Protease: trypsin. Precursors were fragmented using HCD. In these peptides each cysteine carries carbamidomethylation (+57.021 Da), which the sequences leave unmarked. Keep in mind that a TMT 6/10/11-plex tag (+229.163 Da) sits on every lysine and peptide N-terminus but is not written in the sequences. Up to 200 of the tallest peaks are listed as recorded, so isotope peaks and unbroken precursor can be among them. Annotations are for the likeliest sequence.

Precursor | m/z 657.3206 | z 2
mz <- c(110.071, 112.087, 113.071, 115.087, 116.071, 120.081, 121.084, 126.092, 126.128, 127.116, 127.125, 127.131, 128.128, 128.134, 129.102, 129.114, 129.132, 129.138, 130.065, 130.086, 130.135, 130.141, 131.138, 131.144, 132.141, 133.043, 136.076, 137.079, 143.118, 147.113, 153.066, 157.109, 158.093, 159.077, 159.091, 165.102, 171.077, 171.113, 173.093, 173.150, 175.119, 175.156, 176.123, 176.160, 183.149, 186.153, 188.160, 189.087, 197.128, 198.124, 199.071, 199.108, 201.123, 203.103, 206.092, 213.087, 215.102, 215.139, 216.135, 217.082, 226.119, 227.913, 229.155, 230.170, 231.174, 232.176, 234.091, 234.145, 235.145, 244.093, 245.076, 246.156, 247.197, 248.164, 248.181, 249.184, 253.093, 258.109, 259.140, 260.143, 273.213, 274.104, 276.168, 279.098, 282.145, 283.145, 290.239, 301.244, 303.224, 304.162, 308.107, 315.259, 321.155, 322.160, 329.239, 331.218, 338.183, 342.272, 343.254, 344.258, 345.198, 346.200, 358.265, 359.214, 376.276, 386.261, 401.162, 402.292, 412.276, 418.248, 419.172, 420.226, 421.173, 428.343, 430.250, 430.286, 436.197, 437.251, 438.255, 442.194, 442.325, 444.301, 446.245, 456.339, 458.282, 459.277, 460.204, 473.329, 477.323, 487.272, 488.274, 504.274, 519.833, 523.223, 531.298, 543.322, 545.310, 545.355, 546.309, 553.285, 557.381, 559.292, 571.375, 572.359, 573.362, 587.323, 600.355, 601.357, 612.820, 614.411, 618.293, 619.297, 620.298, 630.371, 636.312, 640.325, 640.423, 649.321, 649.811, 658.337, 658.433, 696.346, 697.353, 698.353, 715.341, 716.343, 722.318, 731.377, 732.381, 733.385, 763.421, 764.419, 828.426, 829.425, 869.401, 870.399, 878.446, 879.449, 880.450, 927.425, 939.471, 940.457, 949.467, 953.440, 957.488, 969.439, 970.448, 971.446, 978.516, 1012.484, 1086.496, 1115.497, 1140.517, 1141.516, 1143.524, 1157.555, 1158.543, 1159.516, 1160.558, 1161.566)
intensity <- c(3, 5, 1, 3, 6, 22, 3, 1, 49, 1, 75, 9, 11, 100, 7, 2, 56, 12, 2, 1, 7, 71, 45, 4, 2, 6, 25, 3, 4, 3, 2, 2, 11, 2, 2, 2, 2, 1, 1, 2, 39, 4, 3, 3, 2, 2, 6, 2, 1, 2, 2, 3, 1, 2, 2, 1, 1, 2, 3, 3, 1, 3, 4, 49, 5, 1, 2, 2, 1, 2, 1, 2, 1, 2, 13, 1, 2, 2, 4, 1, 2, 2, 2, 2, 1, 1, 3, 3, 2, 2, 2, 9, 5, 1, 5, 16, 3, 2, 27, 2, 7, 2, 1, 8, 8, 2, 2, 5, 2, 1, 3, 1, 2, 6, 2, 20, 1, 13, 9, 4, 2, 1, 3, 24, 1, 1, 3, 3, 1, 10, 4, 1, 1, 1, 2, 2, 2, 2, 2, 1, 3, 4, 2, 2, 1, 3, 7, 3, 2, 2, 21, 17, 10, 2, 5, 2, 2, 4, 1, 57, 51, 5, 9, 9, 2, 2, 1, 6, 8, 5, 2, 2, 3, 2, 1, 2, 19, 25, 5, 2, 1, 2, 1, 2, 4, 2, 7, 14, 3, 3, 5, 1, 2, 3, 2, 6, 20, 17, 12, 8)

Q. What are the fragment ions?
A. 175.119 y1, 276.168 y2, 436.197 y3, 696.346 y5, 969.439 y8, 345.198 b1, 446.245 b2, 618.293 b4, 731.377 b5, 878.446 b6, 157.109 y1-H2O, 158.093 y1-NH3, 259.140 y2-NH3, 419.172 y3-NH3, 418.248 a2, 274.104 TGD internal, 112.087 immonium R-NH3, 120.081 immonium F, 129.114 immonium R, 133.043 immonium C(cam), 230.170 cleaved tag, 126.128 reporter ion, 127.125 reporter ion, 127.131 reporter ion, 128.128 reporter ion, 128.134 reporter ion, 129.132 reporter ion, 129.138 reporter ion, 130.135 reporter ion, 130.141 reporter ion, 131.138 reporter ion, 131.144 reporter ion, 121.084 immonium F M+1, 132.141 reporter ion M+1, 176.123 y1 M+1, 231.174 cleaved tag M+1, 232.176 cleaved tag M+2, 260.143 y2-NH3 M+1, 346.200 b1 M+1, 619.297 b4 M+1, 620.298 b4 M+2

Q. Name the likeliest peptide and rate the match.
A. DTGDIFCTR
Assignment confidence: 99%

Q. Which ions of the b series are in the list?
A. b1, b2, b4, b5 and b6.